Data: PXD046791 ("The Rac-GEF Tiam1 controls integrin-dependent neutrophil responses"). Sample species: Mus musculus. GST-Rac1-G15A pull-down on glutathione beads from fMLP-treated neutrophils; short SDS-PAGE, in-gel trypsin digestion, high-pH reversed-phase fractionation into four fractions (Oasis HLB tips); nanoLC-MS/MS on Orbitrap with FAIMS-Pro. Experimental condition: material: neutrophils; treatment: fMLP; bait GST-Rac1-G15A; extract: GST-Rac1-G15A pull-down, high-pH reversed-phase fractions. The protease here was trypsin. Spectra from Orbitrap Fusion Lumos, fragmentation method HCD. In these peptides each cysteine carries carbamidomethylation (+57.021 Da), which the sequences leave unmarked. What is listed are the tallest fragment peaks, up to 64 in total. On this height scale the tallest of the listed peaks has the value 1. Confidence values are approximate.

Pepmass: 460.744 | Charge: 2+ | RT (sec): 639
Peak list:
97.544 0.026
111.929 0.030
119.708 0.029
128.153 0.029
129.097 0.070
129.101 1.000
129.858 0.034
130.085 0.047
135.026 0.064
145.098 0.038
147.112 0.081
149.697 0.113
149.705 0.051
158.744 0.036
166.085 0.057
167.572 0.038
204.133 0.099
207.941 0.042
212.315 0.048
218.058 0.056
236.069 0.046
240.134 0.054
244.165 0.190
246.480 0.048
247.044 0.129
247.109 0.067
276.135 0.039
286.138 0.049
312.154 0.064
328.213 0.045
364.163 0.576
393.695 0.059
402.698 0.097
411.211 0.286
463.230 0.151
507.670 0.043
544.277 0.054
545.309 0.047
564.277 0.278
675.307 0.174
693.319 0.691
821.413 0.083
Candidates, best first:
1. VKETVCGK [0.99]
Chemical formula: C38H69N11O13S; Calculated mass: 919.4797 Da; Cleavages seen: 7 of 7; Residues whose order the peaks leave open: none
Peak annotations: 129.101 y1-H2O, 130.085 y1-NH3, 147.112 y1, 204.133 y2, 218.058 internal CG, 364.163 y3, 402.698 y7-NH3++, 411.211 y7++, 463.230 y4, 564.277 y5, 675.307 y6-H2O, 693.319 y6, 821.413 y7